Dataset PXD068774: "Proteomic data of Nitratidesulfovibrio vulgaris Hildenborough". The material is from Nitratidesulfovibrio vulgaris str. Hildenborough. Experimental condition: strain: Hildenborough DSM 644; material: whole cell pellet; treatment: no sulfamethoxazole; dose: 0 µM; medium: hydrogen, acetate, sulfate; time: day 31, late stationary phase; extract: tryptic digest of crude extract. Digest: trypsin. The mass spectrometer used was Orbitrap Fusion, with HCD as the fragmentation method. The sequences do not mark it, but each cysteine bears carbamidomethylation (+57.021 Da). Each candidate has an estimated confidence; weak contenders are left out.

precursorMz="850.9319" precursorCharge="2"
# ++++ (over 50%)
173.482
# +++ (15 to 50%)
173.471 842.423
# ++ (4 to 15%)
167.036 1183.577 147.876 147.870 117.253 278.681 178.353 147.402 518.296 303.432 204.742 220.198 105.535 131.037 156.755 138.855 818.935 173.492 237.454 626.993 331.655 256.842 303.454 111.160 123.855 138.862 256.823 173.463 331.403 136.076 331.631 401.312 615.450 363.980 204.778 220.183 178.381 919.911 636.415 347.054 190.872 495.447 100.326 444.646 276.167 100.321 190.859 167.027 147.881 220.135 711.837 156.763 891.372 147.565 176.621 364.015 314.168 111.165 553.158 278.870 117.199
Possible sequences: {"RQGIEQELNDLETR": "toss-up"}
Ion assignments:
  276.167 y2
  518.296 y4
  842.423 parent-NH3 2+
  1183.577 b10